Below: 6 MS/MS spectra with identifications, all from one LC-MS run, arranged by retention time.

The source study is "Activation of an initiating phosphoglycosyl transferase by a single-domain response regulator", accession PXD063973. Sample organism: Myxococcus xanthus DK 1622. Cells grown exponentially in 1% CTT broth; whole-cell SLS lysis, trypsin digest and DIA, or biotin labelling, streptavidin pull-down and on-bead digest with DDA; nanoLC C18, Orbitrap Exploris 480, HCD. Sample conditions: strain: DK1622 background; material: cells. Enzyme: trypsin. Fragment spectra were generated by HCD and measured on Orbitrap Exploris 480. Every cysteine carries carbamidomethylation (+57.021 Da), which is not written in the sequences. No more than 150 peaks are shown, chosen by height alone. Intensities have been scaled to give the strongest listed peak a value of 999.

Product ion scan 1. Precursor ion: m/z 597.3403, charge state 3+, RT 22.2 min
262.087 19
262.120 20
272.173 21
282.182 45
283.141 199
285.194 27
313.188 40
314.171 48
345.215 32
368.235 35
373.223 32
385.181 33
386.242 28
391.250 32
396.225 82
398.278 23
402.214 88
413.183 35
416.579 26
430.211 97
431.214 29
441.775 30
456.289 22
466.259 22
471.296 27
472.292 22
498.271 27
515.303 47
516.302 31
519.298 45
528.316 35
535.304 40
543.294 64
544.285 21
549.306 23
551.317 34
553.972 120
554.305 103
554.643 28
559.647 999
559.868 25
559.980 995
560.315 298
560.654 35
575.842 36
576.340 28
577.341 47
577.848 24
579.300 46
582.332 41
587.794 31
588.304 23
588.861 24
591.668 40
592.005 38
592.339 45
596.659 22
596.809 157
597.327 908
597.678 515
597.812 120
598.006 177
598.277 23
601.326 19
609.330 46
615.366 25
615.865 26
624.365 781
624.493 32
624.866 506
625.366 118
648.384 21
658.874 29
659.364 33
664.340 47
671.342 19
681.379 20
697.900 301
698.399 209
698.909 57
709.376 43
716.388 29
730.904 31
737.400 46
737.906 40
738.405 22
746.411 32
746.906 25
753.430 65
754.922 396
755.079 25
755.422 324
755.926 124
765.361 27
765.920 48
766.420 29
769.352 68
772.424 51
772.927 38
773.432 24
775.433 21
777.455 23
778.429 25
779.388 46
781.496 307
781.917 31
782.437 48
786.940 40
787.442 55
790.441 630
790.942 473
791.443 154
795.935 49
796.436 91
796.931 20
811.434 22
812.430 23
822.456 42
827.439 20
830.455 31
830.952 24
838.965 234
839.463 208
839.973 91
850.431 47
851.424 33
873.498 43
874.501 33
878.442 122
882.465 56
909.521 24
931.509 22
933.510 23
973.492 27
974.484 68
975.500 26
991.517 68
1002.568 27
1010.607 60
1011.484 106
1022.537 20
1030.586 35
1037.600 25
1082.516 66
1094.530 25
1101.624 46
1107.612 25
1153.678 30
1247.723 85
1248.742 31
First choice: LPANFPLQRPQGPGVAK
Chance of being right: 99%
From protein: Helicase HerA central domain-containing protein (MXAN_1591, Q1DBY0) | Order taken from the database: P10-Q11, P13-G14
Fragment ions:
ion	m/z
internal NF	262.120
b3	282.182
internal PAN	283.141
b4	396.225
internal PANF	430.211
internal PANF M+1	431.214
y5	471.296
b9^2	519.298
y6	528.316
b5	543.294
y16^3	559.647
y16^3 M+1	559.980
y16^3 M+2	560.315
y16^3 M+3	560.654
y11^2	575.842
y11^2 M+1	576.340
parent-NH3^3	591.668
parent-NH3^3 M+1	592.005
parent-NH3^3 M+2	592.339
y12^2	624.365
y12^2 M+1	624.866
y12^2 M+2	625.366
y13^2	697.900
y13^2 M+1	698.399
b14^2	737.400
b14^2 M+1	737.906
b14^2 M+2	738.405
y14-NH3^2	746.411
y14-NH3^2 M+1	746.906
b7	753.430
y14^2	754.922
y14^2 M+1	755.422
y14^2 M+2	755.926
b15-NH3^2	778.429
b15^2	786.940
b15^2 M+1	787.442
y15^2	790.441
y15^2 M+1	790.942
y15^2 M+2	791.443
b16^2	822.456
y16-NH3^2	830.455
y16-NH3^2 M+1	830.952
y16^2	838.965
y16^2 M+1	839.463
y9	909.521
b9	1037.600
y12	1247.723
Another precursor seems to contribute: LAELCGEYLK, charge 2, m/z 598.30; its peaks: b3 314.171, y6 769.352, y8 1011.484, y9 1082.516

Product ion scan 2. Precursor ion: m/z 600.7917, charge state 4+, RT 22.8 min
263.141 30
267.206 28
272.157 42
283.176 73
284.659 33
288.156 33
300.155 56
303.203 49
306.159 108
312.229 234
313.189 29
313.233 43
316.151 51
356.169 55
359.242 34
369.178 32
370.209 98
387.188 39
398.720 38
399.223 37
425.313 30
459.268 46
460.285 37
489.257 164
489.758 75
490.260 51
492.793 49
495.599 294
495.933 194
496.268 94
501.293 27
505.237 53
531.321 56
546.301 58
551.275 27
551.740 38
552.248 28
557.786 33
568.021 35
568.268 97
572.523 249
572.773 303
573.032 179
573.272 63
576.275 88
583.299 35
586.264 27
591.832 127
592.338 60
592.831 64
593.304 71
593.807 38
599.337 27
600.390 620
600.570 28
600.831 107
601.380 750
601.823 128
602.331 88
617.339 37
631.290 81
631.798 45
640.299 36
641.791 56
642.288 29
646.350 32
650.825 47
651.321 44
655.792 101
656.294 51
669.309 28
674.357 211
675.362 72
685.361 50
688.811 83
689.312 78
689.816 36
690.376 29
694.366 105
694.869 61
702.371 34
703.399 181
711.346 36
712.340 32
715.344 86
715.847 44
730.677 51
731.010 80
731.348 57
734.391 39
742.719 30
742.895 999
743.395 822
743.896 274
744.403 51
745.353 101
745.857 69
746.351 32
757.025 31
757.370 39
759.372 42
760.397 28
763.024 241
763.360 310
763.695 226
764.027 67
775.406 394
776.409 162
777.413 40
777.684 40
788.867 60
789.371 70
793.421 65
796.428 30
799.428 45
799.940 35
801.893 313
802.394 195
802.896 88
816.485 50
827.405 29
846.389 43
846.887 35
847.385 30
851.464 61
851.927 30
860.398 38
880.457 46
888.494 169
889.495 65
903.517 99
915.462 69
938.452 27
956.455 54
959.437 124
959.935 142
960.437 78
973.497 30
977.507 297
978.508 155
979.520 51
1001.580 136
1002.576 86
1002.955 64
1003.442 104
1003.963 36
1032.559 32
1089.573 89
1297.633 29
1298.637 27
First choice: LPGKSPEDFEDAHPSFDATLAR
Chance of being right: 99%
From protein: PilZ domain-containing protein (MXAN_0029, Q1DGB1) | Order taken from the database: G3-K4, P6-E7, L20-R22
Fragment ions:
ion	m/z
internal PGK	283.176
internal AHP	306.159
internal KSP	313.189
y3	359.242
internal PGKS	370.209
y4	460.285
y9^2	489.257
y9^2 M+1	489.758
y9^2 M+2	490.260
y5	531.321
y10^2	557.786
y21^4	572.523
y21^4 M+1	572.773
y11^2	593.304
y11^2 M+1	593.807
y6	646.350
y12^2	650.825
y12^2 M+1	651.321
b13^2	712.340
y13^2	715.344
y13^2 M+1	715.847
y20^3	730.677
y20^3 M+1	731.010
y20^3 M+2	731.348
y21^3	763.024
y21^3 M+1	763.360
y21^3 M+2	763.695
y21^3 M+3	764.027
y7-H2O	775.406
y7-H2O M+1	776.409
y7-H2O M+2	777.413
y14^2	788.867
y14^2 M+1	789.371
y7	793.421
y15^2	846.389
y15^2 M+1	846.887
y15^2 M+2	847.385
y8	880.457
y17^2	959.437
y17^2 M+1	959.935
y17^2 M+2	960.437
y9	977.507
y9 M+1	978.508
y9 M+2	979.520
y18^2	1002.955
Another precursor seems to contribute: SDIPGSLRDVAIAQSDR, charge 3, m/z 600.65; its peaks: b3 316.151, y4 505.237, y5 576.275, y7 760.397

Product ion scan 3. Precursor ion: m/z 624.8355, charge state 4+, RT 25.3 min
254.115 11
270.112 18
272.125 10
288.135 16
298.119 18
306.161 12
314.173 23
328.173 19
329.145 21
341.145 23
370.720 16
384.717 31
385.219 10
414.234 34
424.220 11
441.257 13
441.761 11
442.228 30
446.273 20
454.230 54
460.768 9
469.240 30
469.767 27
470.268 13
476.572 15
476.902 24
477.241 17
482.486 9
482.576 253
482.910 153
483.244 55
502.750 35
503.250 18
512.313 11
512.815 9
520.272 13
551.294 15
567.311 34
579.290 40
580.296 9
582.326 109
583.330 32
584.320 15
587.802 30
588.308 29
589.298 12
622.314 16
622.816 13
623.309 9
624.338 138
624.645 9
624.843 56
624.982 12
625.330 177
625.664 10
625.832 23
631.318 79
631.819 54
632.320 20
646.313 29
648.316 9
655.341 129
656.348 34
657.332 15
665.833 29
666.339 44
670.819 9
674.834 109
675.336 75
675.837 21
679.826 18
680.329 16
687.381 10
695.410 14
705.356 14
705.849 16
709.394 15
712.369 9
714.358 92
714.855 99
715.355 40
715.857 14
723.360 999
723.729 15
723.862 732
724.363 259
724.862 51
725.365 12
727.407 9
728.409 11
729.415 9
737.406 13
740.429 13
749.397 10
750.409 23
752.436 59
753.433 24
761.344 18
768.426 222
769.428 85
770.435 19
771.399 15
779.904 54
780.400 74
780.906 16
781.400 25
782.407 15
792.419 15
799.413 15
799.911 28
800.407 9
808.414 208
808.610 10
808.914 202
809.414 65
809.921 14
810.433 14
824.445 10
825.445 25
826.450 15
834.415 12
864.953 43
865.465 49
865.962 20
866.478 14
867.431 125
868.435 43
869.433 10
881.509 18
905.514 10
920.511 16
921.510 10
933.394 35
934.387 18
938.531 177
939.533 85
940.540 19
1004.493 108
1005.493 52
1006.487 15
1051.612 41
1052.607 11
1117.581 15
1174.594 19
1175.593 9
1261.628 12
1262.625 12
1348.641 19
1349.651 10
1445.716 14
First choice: SVKPGDALIGLPSSGLHSNGYSLAR
Chance of being right: 99%
From protein: Phosphoribosylformylglycinamidine cyclo-ligase (purM, Q1D8V5) | Order taken from the database: S1-A7, N19-Y21, S22-R25
Fragment ions:
ion	m/z
internal PSS-H2O	254.115
internal PSS	272.125
b7^2	328.173
internal PSSG	329.145
internal PGDA	341.145
b8^2	384.717
b8^2 M+1	385.219
b9^2	441.257
b9^2 M+1	441.761
internal PSSGL	442.228
y4	446.273
internal PGDAL	454.230
b10-H2O^2	460.768
b10^2	469.767
b10^2 M+1	470.268
y14^3	482.576
y14^3 M+1	482.910
y14^3 M+2	483.244
y9^2	502.750
y9^2 M+1	503.250
y15^3	520.272
internal PGDALI	567.311
y11-NH3^2	579.290
y11^2	587.802
y11^2 M+1	588.308
y12-H2O^2	622.314
y12-H2O^2 M+1	622.816
y12^2	631.318
y12^2 M+1	631.819
y12^2 M+2	632.320
b7	655.341
b7 M+1	656.348
y13-H2O^2	665.833
y13-H2O^2 M+1	666.339
y13^2	674.834
y13^2 M+1	675.336
y13^2 M+2	675.837
y14-H2O^2	714.358
y14-H2O^2 M+1	714.855
y14-H2O^2 M+2	715.355
y14-H2O^2 M+3	715.857
y14^2	723.360
y14^2 M+1	723.862
y14^2 M+2	724.363
y14^2 M+3	724.862
a8	740.429
b8-H2O	750.409
b8	768.426
b8 M+1	769.428
b8 M+2	770.435
y15^2	779.904
y7	780.400
y7 M+1	781.400
y7 M+2	782.407
y16-H2O^2	799.413
y16-H2O^2 M+1	799.911
y16-H2O^2 M+2	800.407
y16^2	808.414
y16^2 M+1	808.914
y16^2 M+2	809.414
y16^2 M+3	809.921
y17^2	864.953
y8	867.431
y8 M+1	868.435
y8 M+2	869.433
b9	881.509
b10	938.531
b10 M+1	939.533
b10 M+2	940.540
y9	1004.493
y9 M+1	1005.493
b11	1051.612
b11 M+1	1052.607
y10	1117.581
y11	1174.594
y11 M+1	1175.593
y12	1261.628
y12 M+1	1262.625
y14	1445.716

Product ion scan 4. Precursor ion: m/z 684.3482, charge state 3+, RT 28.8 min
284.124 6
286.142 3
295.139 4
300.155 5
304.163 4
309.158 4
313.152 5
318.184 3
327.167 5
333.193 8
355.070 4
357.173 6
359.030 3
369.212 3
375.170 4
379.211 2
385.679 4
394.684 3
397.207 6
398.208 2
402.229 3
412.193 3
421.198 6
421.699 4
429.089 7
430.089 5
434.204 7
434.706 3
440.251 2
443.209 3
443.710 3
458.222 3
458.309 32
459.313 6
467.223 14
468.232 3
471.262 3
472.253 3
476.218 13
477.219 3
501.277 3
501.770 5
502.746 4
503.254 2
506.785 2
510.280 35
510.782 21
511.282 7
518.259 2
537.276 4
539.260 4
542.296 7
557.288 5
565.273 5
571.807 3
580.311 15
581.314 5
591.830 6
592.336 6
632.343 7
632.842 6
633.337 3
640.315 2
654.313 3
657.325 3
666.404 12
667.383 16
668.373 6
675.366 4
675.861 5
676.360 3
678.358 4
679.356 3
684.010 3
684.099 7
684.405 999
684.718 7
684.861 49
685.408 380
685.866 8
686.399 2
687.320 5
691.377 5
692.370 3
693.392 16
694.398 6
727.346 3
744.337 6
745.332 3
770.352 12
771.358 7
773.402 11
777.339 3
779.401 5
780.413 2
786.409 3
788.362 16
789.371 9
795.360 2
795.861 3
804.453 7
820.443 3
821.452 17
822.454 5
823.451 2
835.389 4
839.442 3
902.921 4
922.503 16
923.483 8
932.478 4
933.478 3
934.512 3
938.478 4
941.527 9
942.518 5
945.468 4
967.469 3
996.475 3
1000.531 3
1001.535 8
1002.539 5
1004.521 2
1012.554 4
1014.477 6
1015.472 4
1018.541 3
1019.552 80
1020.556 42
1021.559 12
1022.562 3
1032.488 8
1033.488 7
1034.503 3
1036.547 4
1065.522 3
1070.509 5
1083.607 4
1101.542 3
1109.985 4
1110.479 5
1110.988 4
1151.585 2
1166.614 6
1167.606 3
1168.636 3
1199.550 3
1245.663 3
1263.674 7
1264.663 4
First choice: MDKTPGGTPFPTQLLYER
Chance of being right: 99%
From protein: O-methyltransferase family protein (MXAN_2296, Q1DA06) | Order taken from the database: M1-K3, P5-G7, E17-R18
Fragment ions:
ion	m/z
y2	304.163
internal PTQ-H2O	309.158
internal TPGG	313.152
internal PTQ	327.167
b3	375.170
b8-H2O^2	385.679
b8^2	394.684
y6-H2O^2	402.229
b9-H2O^2	434.204
b9-H2O^2 M+1	434.706
internal PTQL	440.251
b9^2	443.209
b9^2 M+1	443.710
y3	467.223
b4	476.218
b4 M+1	477.219
y8-H2O^2	501.277
y8-NH3^2	501.770
y8^2	510.280
y8^2 M+1	510.782
y8^2 M+2	511.282
b11^2	565.273
y4	580.311
y4 M+1	581.314
y10^2	632.343
y10^2 M+1	632.842
b7	687.320
y5	693.392
y5 M+1	694.398
b8-H2O	770.352
b8-H2O M+1	771.358
y14-H2O^2	779.401
b8	788.362
b8 M+1	789.371
y6	821.452
y6 M+1	822.454
y6 M+2	823.451
y7	922.503
y8-H2O	1001.535
y8-H2O M+1	1002.539
b10-H2O	1014.477
b10-H2O M+1	1015.472
y8	1019.552
y8 M+1	1020.556
y8 M+2	1021.559
y8 M+3	1022.562
b10	1032.488
b10 M+1	1033.488
y9	1166.614
y10-H2O	1245.663
y10	1263.674

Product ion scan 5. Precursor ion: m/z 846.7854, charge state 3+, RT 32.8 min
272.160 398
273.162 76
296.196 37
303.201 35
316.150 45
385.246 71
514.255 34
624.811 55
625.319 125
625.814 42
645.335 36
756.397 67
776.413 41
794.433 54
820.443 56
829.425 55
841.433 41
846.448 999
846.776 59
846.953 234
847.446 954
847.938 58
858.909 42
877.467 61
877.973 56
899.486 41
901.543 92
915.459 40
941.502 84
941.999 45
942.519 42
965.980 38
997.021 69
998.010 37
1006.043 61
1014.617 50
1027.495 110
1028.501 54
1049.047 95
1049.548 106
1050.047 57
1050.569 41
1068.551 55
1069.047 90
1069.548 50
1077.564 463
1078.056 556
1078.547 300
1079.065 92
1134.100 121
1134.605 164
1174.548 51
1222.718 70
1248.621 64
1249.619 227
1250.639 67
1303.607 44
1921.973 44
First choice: SALLGSQQDSTEVHALAGSLLLEAK
Chance of being right: 90%
From protein: TPR domain protein (MXAN_1948, Q1DAY7) | Order taken from the database: S1-L3, S6-Q7, D9-V13, H14-A15, A17-K25
Fragment ions:
ion	m/z
b3	272.160
b3 M+1	273.162
b4	385.246
y17^2	877.467
y17^2 M+1	877.973
y9	901.543
y18^2	941.502
y18^2 M+1	941.999
y19-NH3^2	997.021
y10	1014.617
y20^2	1049.047
y20^2 M+1	1049.548
y20^2 M+2	1050.047
y21-H2O^2	1068.551
y21-NH3^2	1069.047
y21-NH3^2 M+1	1069.548
y21^2	1077.564
y22^2	1134.100
y22^2 M+1	1134.605
y12	1222.718

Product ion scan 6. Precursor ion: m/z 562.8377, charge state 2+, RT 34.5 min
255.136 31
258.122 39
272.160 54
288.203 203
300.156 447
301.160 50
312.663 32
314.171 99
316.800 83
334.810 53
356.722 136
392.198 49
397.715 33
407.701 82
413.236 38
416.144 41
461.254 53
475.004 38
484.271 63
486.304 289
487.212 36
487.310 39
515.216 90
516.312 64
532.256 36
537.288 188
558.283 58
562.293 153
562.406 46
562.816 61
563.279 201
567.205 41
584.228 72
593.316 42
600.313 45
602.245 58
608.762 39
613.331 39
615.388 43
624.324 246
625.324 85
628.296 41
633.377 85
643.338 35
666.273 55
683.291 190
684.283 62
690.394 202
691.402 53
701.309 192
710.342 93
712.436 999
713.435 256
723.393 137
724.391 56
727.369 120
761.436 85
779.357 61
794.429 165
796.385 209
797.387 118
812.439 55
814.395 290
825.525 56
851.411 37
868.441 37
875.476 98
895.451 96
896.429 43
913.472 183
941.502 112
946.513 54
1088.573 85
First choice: GELLPVLDLR
Chance of being right: 99%
From protein: Chemotaxis protein, CheW (MXAN_6947, Q1CX11) | Order taken from the database: G1-L3, L7-D8, L9-R10
Fragment ions:
ion	m/z
a3	272.160
y2	288.203
b3	300.156
b3 M+1	301.160
y6^2	356.722
b4	413.236
y4	516.312
y5	615.388
y6	712.436
y6 M+1	713.435
y7	825.525